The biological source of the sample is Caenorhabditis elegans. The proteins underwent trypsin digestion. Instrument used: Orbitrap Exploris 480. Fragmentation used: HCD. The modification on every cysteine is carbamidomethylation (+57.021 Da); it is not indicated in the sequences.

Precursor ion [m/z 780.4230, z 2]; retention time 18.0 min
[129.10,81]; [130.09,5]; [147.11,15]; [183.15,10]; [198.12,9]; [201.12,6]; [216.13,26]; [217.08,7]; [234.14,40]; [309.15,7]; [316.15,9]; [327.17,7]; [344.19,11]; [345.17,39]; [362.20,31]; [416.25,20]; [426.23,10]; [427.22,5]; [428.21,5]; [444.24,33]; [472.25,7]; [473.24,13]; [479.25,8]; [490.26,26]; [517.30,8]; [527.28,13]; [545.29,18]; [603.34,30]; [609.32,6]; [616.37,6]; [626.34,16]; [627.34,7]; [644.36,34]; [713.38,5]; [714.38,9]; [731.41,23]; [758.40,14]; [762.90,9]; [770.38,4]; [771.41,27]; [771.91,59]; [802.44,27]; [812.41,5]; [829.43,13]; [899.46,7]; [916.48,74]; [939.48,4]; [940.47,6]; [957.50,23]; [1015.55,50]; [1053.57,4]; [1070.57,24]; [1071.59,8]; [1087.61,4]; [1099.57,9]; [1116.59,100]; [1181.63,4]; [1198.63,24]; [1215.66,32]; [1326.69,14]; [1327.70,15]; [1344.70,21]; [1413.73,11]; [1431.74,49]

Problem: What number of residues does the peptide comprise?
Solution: 14 residues.

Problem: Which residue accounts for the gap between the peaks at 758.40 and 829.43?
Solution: The distance between the peaks is 71.03, which fits the residue mass of alanine (A), 71.04.

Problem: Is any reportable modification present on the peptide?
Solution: None.

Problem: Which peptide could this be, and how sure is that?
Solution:
1. KSEVTVNAQLQQSK [99%]

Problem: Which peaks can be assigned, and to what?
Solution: y1-H2O 129.10 | y1-NH3 130.09 | y1 147.11 | b2-H2O 198.12 | VT internal 201.12 | b2 216.13 | SE internal 217.08 | y2 234.14 | SEV internal 316.15 | b3-H2O 327.17 | y3-H2O 344.19 | b3 345.17 | y3 362.20 | a4 416.25 | b4-H2O 426.23 | b4-NH3 427.22 | b4 444.24 | y4-H2O 472.25 | y4-NH3 473.24 | b9^2 479.25 | y4 490.26 | a5 517.30 | b5-H2O 527.28 | b5 545.29 | y5 603.34 | b6-H2O 626.34 | b6-NH3 627.34 | b6 644.36 | y6-H2O 713.38 | y6-NH3 714.38 | y6 731.41 | b7 758.40 | prec-H2O^2 771.41 | prec-NH3^2 771.91 | y7 802.44 | b8-NH3 812.41 | b8 829.43 | y8-NH3 899.46 | y8 916.48 | b9-H2O 939.48 | b9-NH3 940.47 | b9 957.50 | y9 1015.55 | b10 1070.57 | y10-NH3 1099.57 | y10 1116.59 | b11 1198.63 | y11 1215.66 | b12 1326.69 | b12+i 1327.70 | y12 1344.70 | b13 1413.73 | y13 1431.74

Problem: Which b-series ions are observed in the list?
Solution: b2, b3, b4, b5, b6, b7, b8, b9, b10, b11, b12 and b13.

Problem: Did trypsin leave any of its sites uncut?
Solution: Count: 1. Location: after K1.

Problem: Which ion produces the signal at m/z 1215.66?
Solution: The peak at m/z 1215.66 belongs to y11, i.e. the last 11 residues (VTVNAQLQQSK), charge 1+.